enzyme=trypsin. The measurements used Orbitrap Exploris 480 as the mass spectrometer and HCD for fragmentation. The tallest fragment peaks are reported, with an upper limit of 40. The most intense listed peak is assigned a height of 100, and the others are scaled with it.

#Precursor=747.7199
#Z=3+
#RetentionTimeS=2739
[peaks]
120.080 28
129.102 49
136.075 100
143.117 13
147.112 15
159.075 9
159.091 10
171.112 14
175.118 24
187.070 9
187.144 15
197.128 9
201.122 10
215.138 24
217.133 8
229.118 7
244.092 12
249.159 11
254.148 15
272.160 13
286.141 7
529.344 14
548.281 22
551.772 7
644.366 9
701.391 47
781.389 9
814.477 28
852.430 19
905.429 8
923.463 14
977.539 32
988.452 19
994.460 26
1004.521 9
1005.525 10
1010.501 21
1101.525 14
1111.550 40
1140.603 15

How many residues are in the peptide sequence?
19 residues in total.

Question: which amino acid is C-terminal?
Arginine, symbol R.

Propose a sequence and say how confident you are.
SANC(+57.02)LKAENIYYIGDLIQR
Posterior probability: 99%
Alternative assignments: none found

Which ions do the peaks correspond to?
imm. Y (136.075) | internal-IG-CO (143.117) | b2 (159.075) | internal-IG (171.112) | y1 (175.118) | internal-DL-CO (201.122) | internal-DL (229.118) | internal-EN (244.092) | internal-IGD (286.141) | y4 (529.344) | y5 (644.366) | y6 (701.391) | y7 (814.477) | y8 (977.539) | b9 (988.452) | b10 (1101.525) | y9 (1140.603)

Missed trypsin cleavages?
The enzyme failed to cut after K6, giving a count of 1.

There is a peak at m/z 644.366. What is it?
For m/z 644.366, the assignment is y5: the last 5 residues (DLIQR), charge 1+.